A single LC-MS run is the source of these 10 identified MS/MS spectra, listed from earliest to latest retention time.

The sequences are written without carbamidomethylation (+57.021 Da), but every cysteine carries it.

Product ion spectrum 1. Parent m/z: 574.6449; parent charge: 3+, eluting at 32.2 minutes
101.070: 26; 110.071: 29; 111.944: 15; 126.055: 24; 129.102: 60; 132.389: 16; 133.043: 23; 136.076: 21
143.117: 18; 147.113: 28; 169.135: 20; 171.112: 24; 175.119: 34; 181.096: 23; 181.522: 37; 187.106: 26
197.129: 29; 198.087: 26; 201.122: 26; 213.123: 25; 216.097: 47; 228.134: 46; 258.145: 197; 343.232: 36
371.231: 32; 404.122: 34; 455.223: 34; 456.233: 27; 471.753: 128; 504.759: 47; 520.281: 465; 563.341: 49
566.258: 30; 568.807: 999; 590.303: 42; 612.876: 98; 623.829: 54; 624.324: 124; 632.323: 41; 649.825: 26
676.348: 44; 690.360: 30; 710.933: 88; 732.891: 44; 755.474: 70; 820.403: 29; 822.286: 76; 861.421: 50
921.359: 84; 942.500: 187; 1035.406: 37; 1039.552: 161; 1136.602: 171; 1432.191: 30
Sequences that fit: {"SGLLSQPPPSERPAASK": "strong"}
Matched intensity: 70% | Bonds covered: 6 of 16 | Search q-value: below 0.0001 | Protein: Omega secalin, putative (TGME49_231960, S8EZU9) | Position in protein: 384-400 | Stretches of unproven order: S1-L3, S5-Q6, P9-S16
Fragment annotation: 147.113 -> y1; 942.500 -> y9; 471.753 -> y9^2+; 1039.552 -> y10; 520.281 -> y10^2+; 1136.602 -> y11; 568.807 -> y11^2+; 676.348 -> y13^2+; 732.891 -> y14^2+; 258.145 -> b3; 371.231 -> b4; 129.102 -> y1-H2O; 228.134 -> y5-H2O^2+; 623.829 -> y12-H2O^2+; 624.324 -> y12-NH3^2+; 343.232 -> a4; 143.117 -> int. GL-CO; 171.112 -> int. GL; 198.087 -> int. SQ-H2O; 201.122 -> int. LS; 216.097 -> int. SQ; 101.070 -> immonium Q

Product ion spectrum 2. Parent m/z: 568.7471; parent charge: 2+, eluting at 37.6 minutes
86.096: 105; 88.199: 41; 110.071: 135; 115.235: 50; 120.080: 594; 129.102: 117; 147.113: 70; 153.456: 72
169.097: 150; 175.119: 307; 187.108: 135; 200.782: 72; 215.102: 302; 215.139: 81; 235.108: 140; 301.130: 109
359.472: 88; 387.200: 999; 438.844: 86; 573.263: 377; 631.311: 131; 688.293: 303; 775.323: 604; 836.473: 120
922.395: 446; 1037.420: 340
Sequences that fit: {"VDFSDADPDR": "very strong"}
Matched intensity: 76% | Bonds covered: 7 of 9 | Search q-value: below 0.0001 | Protein: Regulator of chromosome condensation (RCC1) repeat-containing protein (TGME49_310290, S8ES19) | Position in protein: 456-465 | Stretches of unproven order: A6-D7, P8-D9
Fragment annotation: 175.119 -> y1; 387.200 -> y3; 573.263 -> y5; 688.293 -> y6; 775.323 -> y7; 922.395 -> y8; 1037.420 -> y9; 215.102 -> b2; 187.108 -> a2; 235.108 -> int. FS; 120.080 -> immonium F

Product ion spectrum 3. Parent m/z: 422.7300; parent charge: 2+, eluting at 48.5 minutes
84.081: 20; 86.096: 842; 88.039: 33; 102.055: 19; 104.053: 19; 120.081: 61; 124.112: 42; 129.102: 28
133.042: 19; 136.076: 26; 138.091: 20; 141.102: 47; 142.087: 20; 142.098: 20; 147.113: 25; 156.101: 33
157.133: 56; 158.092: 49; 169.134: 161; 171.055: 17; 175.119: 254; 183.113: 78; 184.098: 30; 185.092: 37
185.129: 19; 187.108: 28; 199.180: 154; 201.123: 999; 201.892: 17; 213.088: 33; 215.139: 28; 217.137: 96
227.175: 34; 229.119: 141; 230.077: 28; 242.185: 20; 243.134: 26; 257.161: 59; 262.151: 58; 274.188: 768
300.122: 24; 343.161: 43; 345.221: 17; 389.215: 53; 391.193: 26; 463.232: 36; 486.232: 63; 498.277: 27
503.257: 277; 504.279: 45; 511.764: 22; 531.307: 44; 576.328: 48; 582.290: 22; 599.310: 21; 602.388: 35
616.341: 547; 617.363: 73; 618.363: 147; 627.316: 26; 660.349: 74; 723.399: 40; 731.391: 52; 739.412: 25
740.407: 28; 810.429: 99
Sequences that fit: {"DLLNDVR": "very strong"}
Matched intensity: 68% | Bonds covered: 5 of 6 | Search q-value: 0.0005 | Protein: Exonuclease 1 (TGME49_212250, S8G5D9) | Position in protein: 364-370 | Stretches of unproven order: D1-L2
Fragment annotation: 175.119 -> y1; 274.188 -> y2; 389.215 -> y3; 503.257 -> y4; 616.341 -> y5; 229.119 -> b2; 158.092 -> y1-NH3; 257.161 -> y2-NH3; 486.232 -> y4-NH3; 599.310 -> y5-NH3; 88.039 -> a1; 201.123 -> a2; 199.180 -> int. LL-CO; 227.175 -> int. LL; 230.077 -> int. ND; 343.161 -> int. LND; 86.096 -> immonium L/I

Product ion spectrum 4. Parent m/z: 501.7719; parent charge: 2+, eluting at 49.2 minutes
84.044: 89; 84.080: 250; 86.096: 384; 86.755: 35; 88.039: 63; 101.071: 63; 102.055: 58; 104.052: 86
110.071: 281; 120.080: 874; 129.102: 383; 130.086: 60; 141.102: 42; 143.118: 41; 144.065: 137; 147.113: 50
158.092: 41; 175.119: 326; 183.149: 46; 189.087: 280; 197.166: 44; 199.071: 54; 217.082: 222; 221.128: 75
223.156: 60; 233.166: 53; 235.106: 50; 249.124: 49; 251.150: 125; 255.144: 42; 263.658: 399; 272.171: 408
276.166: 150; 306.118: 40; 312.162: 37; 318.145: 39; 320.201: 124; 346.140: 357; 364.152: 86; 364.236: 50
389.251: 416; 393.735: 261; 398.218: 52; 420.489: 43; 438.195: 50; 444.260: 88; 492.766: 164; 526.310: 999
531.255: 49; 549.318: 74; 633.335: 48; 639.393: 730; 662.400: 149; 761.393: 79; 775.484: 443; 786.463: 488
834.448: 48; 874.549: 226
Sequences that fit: {"DTFLHLTR": "very strong"}
Matched intensity: 69% | Bonds covered: 7 of 7 | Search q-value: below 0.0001 | Protein: Small GTPase Rab2, putative (TGME49_312050, A0A125YL14) | Position in protein: 93-100 | Stretches of unproven order: none
Fragment annotation: 175.119 -> y1; 276.166 -> y2; 389.251 -> y3; 526.310 -> y4; 263.658 -> y4^2+; 639.393 -> y5; 320.201 -> y5^2+; 786.463 -> y6; 393.735 -> y6^2+; 444.260 -> y7^2+; 217.082 -> b2; 364.152 -> b3; 158.092 -> y1-NH3; 255.144 -> y4-NH3^2+; 199.071 -> b2-H2O; 346.140 -> b3-H2O; 88.039 -> a1; 189.087 -> a2; 492.766 -> prec-H2O^2+; 221.128 -> int. TF-CO; 223.156 -> int. LH-CO; 249.124 -> int. TF; 251.150 -> int. LH; 364.236 -> int. LHL; 398.218 -> int. FLH; 86.096 -> immonium L/I; 110.071 -> immonium H; 120.080 -> immonium F

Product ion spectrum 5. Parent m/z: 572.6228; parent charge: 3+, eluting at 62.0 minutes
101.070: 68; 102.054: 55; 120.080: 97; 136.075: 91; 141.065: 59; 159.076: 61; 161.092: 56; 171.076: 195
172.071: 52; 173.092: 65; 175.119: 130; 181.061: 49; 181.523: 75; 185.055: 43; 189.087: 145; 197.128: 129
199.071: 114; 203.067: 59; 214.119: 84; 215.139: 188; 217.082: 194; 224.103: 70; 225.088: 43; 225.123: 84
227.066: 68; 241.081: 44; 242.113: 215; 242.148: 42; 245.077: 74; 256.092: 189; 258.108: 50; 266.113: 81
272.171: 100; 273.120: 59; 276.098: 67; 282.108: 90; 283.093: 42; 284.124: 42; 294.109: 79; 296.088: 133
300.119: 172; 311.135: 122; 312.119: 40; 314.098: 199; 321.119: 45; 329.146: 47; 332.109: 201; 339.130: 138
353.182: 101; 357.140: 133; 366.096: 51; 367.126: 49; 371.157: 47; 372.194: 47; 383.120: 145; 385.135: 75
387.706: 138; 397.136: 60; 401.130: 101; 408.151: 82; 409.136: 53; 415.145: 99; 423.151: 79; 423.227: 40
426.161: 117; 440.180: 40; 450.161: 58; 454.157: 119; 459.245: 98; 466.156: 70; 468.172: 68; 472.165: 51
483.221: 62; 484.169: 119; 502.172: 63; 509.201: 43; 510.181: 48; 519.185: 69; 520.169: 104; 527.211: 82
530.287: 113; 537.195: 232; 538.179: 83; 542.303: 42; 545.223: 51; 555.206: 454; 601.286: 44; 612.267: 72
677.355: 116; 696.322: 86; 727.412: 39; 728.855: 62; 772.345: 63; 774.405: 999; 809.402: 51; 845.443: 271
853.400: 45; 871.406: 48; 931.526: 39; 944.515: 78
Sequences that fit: {"ELQETGNVAPFAFHR": "very strong"}
Matched intensity: 29% | Bonds covered: 8 of 14 | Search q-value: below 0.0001 | Protein: Transmembrane protein (TGME49_225320, S8GF26) | Position in protein: 264-278 | Stretches of unproven order: E1-T5, G6-N7, F13-H14
Fragment annotation: 175.119 -> y1; 459.245 -> y3; 530.287 -> y4; 677.355 -> y5; 774.405 -> y6; 387.706 -> y6^2+; 845.443 -> y7; 423.227 -> y7^2+; 944.515 -> y8; 601.286 -> b5; 772.345 -> b7; 871.406 -> b8; 728.855 -> y13-NH3^2+; 225.123 -> b2-H2O; 353.182 -> b3-H2O; 853.400 -> b8-H2O; 102.054 -> a1; 215.139 -> a2; 273.120 -> int. TGN; 101.070 -> immonium Q; 120.080 -> immonium F

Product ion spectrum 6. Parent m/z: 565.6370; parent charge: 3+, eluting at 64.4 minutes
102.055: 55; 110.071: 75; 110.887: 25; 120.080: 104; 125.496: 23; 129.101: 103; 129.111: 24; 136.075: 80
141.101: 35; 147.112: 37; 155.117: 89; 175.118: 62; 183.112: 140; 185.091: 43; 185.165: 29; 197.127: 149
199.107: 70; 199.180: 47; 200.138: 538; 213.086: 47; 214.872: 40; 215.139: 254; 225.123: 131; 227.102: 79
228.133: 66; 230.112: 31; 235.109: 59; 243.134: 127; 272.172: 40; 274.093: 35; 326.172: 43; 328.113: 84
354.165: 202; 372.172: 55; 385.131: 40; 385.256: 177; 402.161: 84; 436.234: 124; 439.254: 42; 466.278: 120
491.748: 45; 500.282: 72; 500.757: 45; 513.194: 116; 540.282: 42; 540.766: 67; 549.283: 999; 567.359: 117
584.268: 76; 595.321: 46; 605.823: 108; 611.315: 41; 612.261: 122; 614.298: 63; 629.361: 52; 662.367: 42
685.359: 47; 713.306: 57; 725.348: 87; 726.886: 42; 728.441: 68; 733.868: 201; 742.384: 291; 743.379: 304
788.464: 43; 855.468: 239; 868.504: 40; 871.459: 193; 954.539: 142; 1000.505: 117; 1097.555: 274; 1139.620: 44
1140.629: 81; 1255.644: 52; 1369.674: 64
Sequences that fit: {"ELELIPEKNEDLPR": "very strong"}
Matched intensity: 49% | Bonds covered: 11 of 13 | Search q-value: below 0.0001 | Protein: Transmembrane protein (TGME49_311230, A0A125YPQ0) | Position in protein: 4371-4384 | Stretches of unproven order: E1-L2, N9-E10
Fragment annotation: 175.118 -> y1; 272.172 -> y2; 385.256 -> y3; 500.282 -> y4; 743.379 -> y6; 871.459 -> y7; 436.234 -> y7^2+; 1000.505 -> y8; 500.757 -> y8^2+; 1097.555 -> y9; 549.283 -> y9^2+; 605.823 -> y10^2+; 662.367 -> y11^2+; 726.886 -> y12^2+; 243.134 -> b2; 372.172 -> b3; 611.315 -> y5-H2O; 725.348 -> y6-H2O; 491.748 -> y8-H2O^2+; 540.282 -> y9-H2O^2+; 540.766 -> y9-NH3^2+; 225.123 -> b2-H2O; 354.165 -> b3-H2O; 102.055 -> a1; 215.139 -> a2; 199.107 -> int. PE-CO; 227.102 -> int. PE; 326.172 -> int. DLP; 713.306 -> int. PEKNED
Further peaks fit a co-eluting peptide: NLPDDGQVIFEYRK (3+, m/z 565.29): 147.112 -> y1; 228.133 -> b2; 466.278 -> y3; 595.321 -> y4; 612.261 -> b6; 742.384 -> y5; 855.468 -> y6; 954.539 -> y7; 1139.620 -> y9; 1369.674 -> y11

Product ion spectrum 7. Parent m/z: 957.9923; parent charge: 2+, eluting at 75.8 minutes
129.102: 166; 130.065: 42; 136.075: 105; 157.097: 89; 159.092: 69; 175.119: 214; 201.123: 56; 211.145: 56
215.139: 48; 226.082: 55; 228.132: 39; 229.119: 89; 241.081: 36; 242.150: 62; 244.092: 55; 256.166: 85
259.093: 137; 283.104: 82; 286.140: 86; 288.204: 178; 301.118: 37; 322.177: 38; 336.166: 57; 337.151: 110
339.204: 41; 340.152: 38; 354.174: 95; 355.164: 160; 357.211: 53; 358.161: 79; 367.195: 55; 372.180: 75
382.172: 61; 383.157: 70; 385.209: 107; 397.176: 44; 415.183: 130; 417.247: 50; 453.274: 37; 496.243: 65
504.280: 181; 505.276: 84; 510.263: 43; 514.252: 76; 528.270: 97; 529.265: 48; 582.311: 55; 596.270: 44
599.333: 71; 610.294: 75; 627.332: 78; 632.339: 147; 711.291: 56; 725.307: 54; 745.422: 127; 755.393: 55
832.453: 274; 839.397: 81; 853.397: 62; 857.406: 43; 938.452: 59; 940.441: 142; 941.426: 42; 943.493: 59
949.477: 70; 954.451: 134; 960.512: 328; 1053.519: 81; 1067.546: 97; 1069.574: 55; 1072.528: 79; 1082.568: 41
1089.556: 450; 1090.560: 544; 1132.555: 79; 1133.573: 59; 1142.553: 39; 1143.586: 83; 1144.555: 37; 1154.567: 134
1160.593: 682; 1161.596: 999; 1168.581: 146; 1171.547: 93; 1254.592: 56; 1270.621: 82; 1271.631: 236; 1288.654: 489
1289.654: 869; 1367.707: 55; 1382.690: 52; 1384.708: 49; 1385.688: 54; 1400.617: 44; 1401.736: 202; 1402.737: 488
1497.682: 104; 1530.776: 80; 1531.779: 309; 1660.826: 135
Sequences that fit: {"VGVEELQAEQSLQSEIR": "very strong"}
Matched intensity: 45% | Bonds covered: 15 of 16 | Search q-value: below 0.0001 | Protein: Myb family DNA-binding domain-containing protein (TGME49_213890, S8F930) | Position in protein: 470-486 | Stretches of unproven order: V1-G2
Fragment annotation: 175.119 -> y1; 288.204 -> y2; 417.247 -> y3; 504.280 -> y4; 632.339 -> y5; 745.422 -> y6; 832.453 -> y7; 960.512 -> y8; 1089.556 -> y9; 1160.593 -> y10; 1288.654 -> y11; 1401.736 -> y12; 1530.776 -> y13; 157.097 -> b2; 256.166 -> b3; 385.209 -> b4; 514.252 -> b5; 627.332 -> b6; 755.393 -> b7; 943.493 -> y8-NH3; 1072.528 -> y9-NH3; 1271.631 -> y11-NH3; 1384.708 -> y12-NH3; 367.195 -> b4-H2O; 496.243 -> b5-H2O; 938.452 -> b9-NH3; 129.102 -> a2; 357.211 -> a4; 949.477 -> prec-NH3^2+; 286.140 -> int. GVE; 340.152 -> int. VEE-H2O; 358.161 -> int. VEE; 372.180 -> int. EEL; 415.183 -> int. GVEE; 1090.560 -> y9 iso1

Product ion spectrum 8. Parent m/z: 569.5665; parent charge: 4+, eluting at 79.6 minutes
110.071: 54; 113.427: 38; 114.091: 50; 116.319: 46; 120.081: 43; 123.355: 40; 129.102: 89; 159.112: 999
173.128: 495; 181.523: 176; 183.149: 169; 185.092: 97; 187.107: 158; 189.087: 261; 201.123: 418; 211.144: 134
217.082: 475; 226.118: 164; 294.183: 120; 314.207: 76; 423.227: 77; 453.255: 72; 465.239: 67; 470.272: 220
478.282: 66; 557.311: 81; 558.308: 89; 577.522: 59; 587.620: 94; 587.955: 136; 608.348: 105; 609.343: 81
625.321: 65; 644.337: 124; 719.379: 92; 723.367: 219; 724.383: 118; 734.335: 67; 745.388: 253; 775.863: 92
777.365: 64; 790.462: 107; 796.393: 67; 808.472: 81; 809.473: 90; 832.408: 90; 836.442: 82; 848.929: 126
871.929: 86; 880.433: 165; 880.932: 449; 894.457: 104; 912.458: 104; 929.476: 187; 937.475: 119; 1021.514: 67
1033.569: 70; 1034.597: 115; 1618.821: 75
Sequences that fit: {"TVIPIFIHTVPQPSTSSPPTR": "strong"}
Matched intensity: 26% | Bonds covered: 8 of 20 | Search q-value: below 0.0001 | Protein: Microtubule-binding protein (TGME49_249990, A0A125YQ73) | Position in protein: 404-424 | Stretches of unproven order: T1-V2, P4-Q12, P18-R21
Fragment annotation: 470.272 -> y4; 557.311 -> y5; 644.337 -> y6; 745.388 -> y7; 832.408 -> y8; 929.476 -> y9; 465.239 -> y9^2+; 201.123 -> b2; 314.207 -> b3; 912.458 -> y9-NH3; 173.128 -> a2; 110.071 -> immonium H; 120.081 -> immonium F

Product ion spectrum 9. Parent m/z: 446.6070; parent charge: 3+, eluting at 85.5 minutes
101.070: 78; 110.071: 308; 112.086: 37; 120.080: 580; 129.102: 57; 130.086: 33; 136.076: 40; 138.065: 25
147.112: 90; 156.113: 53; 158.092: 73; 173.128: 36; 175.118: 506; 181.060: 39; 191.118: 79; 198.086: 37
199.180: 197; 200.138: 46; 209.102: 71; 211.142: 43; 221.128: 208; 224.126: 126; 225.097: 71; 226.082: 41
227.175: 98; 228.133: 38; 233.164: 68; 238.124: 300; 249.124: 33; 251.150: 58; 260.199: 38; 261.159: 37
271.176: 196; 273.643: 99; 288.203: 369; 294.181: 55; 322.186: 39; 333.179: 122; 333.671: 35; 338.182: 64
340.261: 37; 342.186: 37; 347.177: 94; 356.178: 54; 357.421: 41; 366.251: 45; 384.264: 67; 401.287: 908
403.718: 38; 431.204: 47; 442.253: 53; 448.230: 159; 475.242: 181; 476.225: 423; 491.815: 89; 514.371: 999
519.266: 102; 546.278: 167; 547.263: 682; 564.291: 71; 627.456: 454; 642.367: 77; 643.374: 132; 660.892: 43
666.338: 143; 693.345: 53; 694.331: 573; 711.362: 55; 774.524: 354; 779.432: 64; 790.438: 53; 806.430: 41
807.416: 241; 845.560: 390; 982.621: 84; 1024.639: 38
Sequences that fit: {"QNIHAFLLLLR": "very strong"}
Matched intensity: 81% | Bonds covered: 8 of 10 | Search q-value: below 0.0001 | Protein: Nucleolar protein 9 (TGME49_266400, S8EZ45) | Position in protein: 188-198 | Stretches of unproven order: Q1-I3
Fragment annotation: 175.118 -> y1; 288.203 -> y2; 401.287 -> y3; 514.371 -> y4; 627.456 -> y5; 774.524 -> y6; 845.560 -> y7; 982.621 -> y8; 491.815 -> y8^2+; 564.291 -> b5; 711.362 -> b6; 158.092 -> y1-NH3; 271.176 -> y2-NH3; 384.264 -> y3-NH3; 225.097 -> b2-H2O; 226.082 -> b2-NH3; 338.182 -> b3-H2O; 475.242 -> b4-H2O; 476.225 -> b4-NH3; 238.124 -> b4-H2O^2+; 546.278 -> b5-H2O; 547.263 -> b5-NH3; 273.643 -> b5-H2O^2+; 693.345 -> b6-H2O; 694.331 -> b6-NH3; 347.177 -> b6-H2O^2+; 806.430 -> b7-H2O; 807.416 -> b7-NH3; 403.718 -> b7-H2O^2+; 101.070 -> a1; 199.180 -> int. LL-CO; 200.138 -> int. NI-CO; 209.102 -> int. HA; 227.175 -> int. LL; 228.133 -> int. NI; 233.164 -> int. FL-CO; 251.150 -> int. IH; 261.159 -> int. FL; 322.186 -> int. IHA; 340.261 -> int. LLL; 110.071 -> immonium H; 112.086 -> immonium R-NH3; 120.080 -> immonium F

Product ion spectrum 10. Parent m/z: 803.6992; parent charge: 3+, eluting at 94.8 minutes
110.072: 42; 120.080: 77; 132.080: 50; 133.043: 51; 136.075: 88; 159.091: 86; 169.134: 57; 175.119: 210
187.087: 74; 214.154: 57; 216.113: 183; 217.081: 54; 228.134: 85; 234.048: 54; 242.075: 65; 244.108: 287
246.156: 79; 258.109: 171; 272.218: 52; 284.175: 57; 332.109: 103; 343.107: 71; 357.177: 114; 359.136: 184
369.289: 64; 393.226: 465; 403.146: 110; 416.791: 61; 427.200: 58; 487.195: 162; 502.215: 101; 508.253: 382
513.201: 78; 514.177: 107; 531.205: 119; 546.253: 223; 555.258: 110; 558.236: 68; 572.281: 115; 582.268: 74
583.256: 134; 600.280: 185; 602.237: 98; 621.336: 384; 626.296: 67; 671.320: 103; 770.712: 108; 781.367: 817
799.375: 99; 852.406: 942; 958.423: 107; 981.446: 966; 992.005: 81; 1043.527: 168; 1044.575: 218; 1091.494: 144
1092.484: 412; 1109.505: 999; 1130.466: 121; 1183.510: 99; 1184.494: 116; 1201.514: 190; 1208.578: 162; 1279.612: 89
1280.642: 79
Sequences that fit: {"GWDQIAQDTDAVQEACLDFAR": "very strong"}
Matched intensity: 79% | Bonds covered: 17 of 20 | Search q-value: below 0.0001 | Protein: Nucleolar protein 56 (TGME49_247470, A0A125YGZ7) | Position in protein: 23-43 | Stretches of unproven order: G1-W2, D8-D10
Fragment annotation: 175.119 -> y1; 246.156 -> y2; 393.226 -> y3; 508.253 -> y4; 621.336 -> y5; 781.367 -> y6; 852.406 -> y7; 981.446 -> y8; 1109.505 -> y9; 555.258 -> y9^2+; 1208.578 -> y10; 1279.612 -> y11; 244.108 -> b2; 359.136 -> b3; 487.195 -> b4; 600.280 -> b5; 671.320 -> b6; 799.375 -> b7; 1201.514 -> b11; 1091.494 -> y9-H2O; 1092.484 -> y9-NH3; 546.253 -> y9-H2O^2+; 582.268 -> b5-H2O; 583.256 -> b5-NH3; 1183.510 -> b11-H2O; 1184.494 -> b11-NH3; 216.113 -> a2; 572.281 -> a5; 217.081 -> int. DT; 228.134 -> int. VQ; 258.109 -> int. QE; 332.109 -> int. DTD; 357.177 -> int. DQI; 403.146 -> int. DTDA; 120.080 -> immonium F; 133.043 -> immonium C(cam); 159.091 -> immonium W

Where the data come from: The sample comes from Toxoplasma gondii ME49. Sample conditions: strain: ME49; extract: in-gel tryptic digest. Peptides were generated by digestion with trypsin. Measurements were performed with Orbitrap Eclipse as the instrument.